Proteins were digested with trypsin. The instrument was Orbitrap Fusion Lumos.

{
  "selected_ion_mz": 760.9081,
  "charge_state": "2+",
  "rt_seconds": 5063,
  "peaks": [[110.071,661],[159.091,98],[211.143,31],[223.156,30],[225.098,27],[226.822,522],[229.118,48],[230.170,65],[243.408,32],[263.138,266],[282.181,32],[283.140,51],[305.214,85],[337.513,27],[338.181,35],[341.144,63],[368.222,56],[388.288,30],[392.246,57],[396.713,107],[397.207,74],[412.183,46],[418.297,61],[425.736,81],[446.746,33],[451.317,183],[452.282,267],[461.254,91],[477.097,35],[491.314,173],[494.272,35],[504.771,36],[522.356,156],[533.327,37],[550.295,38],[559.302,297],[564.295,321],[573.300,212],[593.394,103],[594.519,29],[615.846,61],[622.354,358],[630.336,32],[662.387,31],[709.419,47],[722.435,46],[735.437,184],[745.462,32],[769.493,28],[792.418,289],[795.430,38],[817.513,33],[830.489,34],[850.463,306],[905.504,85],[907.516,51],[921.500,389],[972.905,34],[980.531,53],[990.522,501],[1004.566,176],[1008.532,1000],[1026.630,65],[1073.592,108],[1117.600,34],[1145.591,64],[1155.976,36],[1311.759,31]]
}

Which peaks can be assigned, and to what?
110.071 imm H
211.143 int(LP)
225.098 int(SH)
229.118 int(ID)
263.138 y2
305.214 tag ion
338.181 int(SHL)
392.246 b1
491.314 b2
564.295 b8-H2O(2+)
573.300 b8(2+)
622.354 b3
735.437 b4
850.463 b5
921.500 b6
980.531 a7
990.522 b7-H2O
1008.532 b7
1117.600 a8
1145.591 b8

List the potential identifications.
[TMTpro]-SVMIDASHLPF
Certainty: secure

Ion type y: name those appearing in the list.
y2.